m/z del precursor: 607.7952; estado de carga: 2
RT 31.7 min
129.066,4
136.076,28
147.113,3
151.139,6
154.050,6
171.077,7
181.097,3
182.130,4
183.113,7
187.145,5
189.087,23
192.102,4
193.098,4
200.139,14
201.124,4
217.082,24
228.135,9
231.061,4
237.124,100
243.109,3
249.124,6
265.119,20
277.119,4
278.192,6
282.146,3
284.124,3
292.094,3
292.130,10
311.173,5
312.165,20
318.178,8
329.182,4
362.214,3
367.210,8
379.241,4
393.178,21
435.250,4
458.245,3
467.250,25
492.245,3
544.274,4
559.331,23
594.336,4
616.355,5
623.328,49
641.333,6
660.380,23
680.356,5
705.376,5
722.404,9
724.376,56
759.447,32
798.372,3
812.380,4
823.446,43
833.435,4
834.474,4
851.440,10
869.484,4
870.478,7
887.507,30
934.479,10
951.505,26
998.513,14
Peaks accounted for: y1 at 151.139, y3 at 367.210, y5 at 594.336, y6 at 722.404, y7 at 851.440, y8 at 998.513, b2 at 217.082, y6-17 at 705.376, y7-18 at 833.435, a2 at 189.087
Best match: SEFEQNLSEK(+4) (prob. 0.90)
Modifications: a SILAC label on K10
Calculated mass: 1213.5765 Da
Mass error: -0.5 ppm
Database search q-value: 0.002
Source protein: MICOS complex subunit MIC60 (IMMT, Q16891)
Organism: Homo sapiens
Neutral mass: 1213.576 Da

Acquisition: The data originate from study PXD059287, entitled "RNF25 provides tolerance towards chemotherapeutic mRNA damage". The sample material stems from Homo sapiens. Recorded for this sample: strain: HAP1; material: cells; dose: 5 µM; time: 4 hours; extract: diGly (ubiquitin remnant) peptide enrichment. Digestion enzyme: trypsin. The measurements used Q Exactive Plus as the mass spectrometer and HCD for fragmentation.